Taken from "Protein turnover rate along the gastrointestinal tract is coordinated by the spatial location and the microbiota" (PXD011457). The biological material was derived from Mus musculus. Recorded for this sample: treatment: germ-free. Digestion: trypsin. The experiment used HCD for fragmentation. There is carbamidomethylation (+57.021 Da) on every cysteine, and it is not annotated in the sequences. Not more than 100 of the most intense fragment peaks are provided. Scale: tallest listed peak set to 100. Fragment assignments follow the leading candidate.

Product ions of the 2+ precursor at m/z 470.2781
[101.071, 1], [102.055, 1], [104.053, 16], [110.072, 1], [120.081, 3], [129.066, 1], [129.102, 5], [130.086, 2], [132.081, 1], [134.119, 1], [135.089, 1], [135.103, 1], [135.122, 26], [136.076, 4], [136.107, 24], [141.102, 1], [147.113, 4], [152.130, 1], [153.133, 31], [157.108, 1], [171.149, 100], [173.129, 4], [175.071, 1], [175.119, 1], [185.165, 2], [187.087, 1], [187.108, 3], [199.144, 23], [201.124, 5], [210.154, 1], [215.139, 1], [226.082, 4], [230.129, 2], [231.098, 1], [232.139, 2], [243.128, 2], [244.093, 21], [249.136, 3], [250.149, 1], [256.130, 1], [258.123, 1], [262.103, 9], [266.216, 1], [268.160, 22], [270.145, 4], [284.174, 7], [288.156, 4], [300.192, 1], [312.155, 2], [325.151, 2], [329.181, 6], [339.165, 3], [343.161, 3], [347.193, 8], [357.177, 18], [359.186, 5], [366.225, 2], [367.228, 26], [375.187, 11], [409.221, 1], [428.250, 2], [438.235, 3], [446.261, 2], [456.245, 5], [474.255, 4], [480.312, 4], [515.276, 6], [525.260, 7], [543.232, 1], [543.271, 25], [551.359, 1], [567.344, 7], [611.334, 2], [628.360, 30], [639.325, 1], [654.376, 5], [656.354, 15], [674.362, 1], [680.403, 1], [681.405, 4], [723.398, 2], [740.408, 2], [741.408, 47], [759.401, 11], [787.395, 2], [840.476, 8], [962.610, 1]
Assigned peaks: y1 +K(+6) 153.133, y2 +D 268.160, y3 +V 367.228, y4 +I 480.312, y5 +S 567.344, y5++ 284.174, y6 +S 654.376, y7 +S 741.408, y8 +V 840.476, b2 +VV 199.144, y1-H2O 135.122, y1-NH3 136.107, y2-H2O 250.149, y7-H2O 723.398, a2 171.149, internal-SI-CO 173.129, internal-SS 175.071, internal-VS 187.108, internal-SI 201.124, internal-SSS-H2O 244.093, internal-SSS 262.103, internal-SSI-H2O 270.145, internal-SSI 288.156, internal-SIV 300.192, internal-SSSI 375.187
Best candidate: VVSSSIVDK(+6)
Confidence: near certain
Modifications: a heavy SILAC label on K9 | Molecular formula: C34[13C]6H72N10O15 | Calculated mass: 938.5380 Da | Precursor mass error: +3.9 ppm | Share of listed intensity explained: 62% | Bonds covered: 8 of 8 | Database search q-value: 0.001 | Protein's organism: Mus musculus | Precursor neutral mass: 938.542 Da | Residues whose order the peaks leave open: none